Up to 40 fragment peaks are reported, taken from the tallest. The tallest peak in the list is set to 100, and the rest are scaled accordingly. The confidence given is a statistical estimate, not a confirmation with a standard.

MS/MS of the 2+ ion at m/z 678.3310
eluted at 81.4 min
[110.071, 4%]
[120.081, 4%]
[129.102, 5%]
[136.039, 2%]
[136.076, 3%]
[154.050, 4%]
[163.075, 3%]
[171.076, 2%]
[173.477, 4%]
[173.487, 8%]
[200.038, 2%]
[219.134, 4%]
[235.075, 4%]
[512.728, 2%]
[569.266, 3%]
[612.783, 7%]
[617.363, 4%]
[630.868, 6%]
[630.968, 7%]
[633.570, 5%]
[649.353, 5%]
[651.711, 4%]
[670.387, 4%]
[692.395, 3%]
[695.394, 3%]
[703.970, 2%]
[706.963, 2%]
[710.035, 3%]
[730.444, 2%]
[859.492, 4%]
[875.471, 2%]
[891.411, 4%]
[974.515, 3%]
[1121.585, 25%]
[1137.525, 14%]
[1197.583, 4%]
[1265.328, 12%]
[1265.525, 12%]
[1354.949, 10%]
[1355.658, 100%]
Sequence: SM(+15.99)FDEIREISL
Conf.: firm
Mods: oxidation on M2
Calculated mass: 1354.6439 Da
Error: +2.6 ppm
Intensity explained: 59%
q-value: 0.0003
Source protein: 5-hydroxytryptamine receptor 3B (HTR3B, O95264)
Ions assigned:
| m/z | ion |
|---|---|
| 120.08 | Imm-F |
| 171.08 | b2-64 |
| 219.13 | y2 |
| 235.08 | b2 |
| 512.73 | b8^2 |
| 569.27 | b9^2 |
| 612.78 | b10^2 |
| 617.36 | y5 |
| 730.44 | y6 |
| 859.49 | y7 |
| 974.52 | y8 |
| 1121.59 | y9 |
| 1137.53 | b9 |
| 1355.66 | parent |

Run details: Sample organism: Homo sapiens. Conditions of this sample: run type: fraction series; strain: SK-N-MC expressing HLA-A*02:01; material: cells; health: Ewing sarcoma; treatment: untreated; extract: HLA class I peptides (bb7.2 immunoprecipitation); fraction: 7. The peptides were not produced by a protease digestion step. Source instrument: Orbitrap Fusion.